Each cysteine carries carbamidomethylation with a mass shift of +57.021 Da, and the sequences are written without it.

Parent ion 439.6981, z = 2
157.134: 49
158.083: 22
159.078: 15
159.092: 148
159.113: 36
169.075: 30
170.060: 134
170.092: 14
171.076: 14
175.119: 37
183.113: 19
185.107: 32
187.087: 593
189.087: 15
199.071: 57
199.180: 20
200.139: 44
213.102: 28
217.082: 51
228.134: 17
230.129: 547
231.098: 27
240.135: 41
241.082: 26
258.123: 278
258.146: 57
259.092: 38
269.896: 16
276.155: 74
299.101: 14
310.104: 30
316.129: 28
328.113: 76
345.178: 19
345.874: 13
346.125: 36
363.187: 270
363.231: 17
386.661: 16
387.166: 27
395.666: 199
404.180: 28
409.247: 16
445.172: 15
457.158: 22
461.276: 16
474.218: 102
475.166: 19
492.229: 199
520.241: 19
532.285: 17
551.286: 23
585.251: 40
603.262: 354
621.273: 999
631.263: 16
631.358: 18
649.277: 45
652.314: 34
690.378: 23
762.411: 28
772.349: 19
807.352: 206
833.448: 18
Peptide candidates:
* AWEESEK (0.99)
Elemental formula: C38H55N9O15 | Precursor mass error: -0.1 ppm | Intensity explained: 71% | Bond coverage: 5 of 6 | Order not fixed by the main ion series: E6-K7
Annotation: 159.092 immonium W, 189.087 int ES-CO, 199.071 int ES-H2O, 217.082 int ES, 230.129 a2, 231.098 int EE-CO, 241.082 int EE-H2O, 258.123 b2, 258.146 y2-H2O, 259.092 int EE, 276.155 y2, 316.129 int WE, 328.113 int EES-H2O, 345.178 y3-H2O, 346.125 int EES, 363.187 y3, 387.166 b3, 395.666 y6-NH3^2, 404.180 y6^2, 445.172 int WEE, 474.218 y4-H2O, 475.166 int EESE, 492.229 y4, 603.262 y5-H2O, 621.273 y5, 807.352 y6

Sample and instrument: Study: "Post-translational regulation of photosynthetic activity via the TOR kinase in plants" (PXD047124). In terms of species, the sample is from Nicotiana benthamiana. Experimental condition: material: leaf; treatment: biotin labelling; time: 2 h; extract: streptavidin enrichment of biotinylated proteins. Proteins were digested with trypsin. Acquisition details: instrument Q Exactive, fragmentation HCD.